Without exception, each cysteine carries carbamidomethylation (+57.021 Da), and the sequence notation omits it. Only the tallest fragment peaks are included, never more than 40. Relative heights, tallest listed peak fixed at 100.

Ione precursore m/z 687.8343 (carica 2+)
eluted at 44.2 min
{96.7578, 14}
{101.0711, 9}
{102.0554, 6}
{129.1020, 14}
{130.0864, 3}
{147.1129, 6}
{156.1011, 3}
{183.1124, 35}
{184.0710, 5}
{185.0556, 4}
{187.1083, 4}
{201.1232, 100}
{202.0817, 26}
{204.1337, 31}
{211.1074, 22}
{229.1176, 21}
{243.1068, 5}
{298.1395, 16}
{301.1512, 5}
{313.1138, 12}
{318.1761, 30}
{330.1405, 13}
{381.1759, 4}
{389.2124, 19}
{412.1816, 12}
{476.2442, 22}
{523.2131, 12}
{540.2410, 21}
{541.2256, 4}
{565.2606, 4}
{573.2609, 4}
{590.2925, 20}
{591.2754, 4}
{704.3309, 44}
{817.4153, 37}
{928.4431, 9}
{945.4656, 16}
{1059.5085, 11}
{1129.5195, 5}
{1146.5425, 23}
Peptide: EVSNQLNNSANGK (99%)
Mods: none
Formula: C54H91N19O23
Mass error: +0.4 ppm
Cleavages seen: 11 of 12
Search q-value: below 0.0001
Protein match: Translocon-associated protein subunit gamma (TRIADDRAFT_57750, B3S0B2)
Residues: 97-109
Precursor neutral mass: 1373.654 Da
Assignments: 101.0711 imm Q; 102.0554 a1; 129.1020 y1-H2O; 130.0864 y1-NH3; 147.1129 y1; 184.0710 internal SN-H2O; 187.1083 y2-NH3; 201.1232 a2; 202.0817 internal SN; 204.1337 y2; 211.1074 b2-H2O; 229.1176 b2; 243.1068 internal NQ; 298.1395 b3-H2O; 301.1512 y3-NH3; 318.1761 y3; 330.1405 internal SNQ; 389.2124 y4; 412.1816 b4-H2O; 476.2442 y5; 540.2410 b5-H2O; 541.2256 b5-NH3; 565.2606 y11-NH3²⁺; 573.2609 y6-NH3; 590.2925 y6; 704.3309 y7; 817.4153 y8; 928.4431 y9-NH3; 945.4656 y9; 1059.5085 y10; 1129.5195 y11-NH3; 1146.5425 y11

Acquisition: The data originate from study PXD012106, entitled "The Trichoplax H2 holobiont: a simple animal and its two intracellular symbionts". Sample source (organism): Trichoplax sp. H2. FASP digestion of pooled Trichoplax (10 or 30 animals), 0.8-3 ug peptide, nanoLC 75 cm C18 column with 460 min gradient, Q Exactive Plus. Sample details: material: whole animals. The protein sample was treated with trypsin for digestion. Fragment ions were generated by HCD.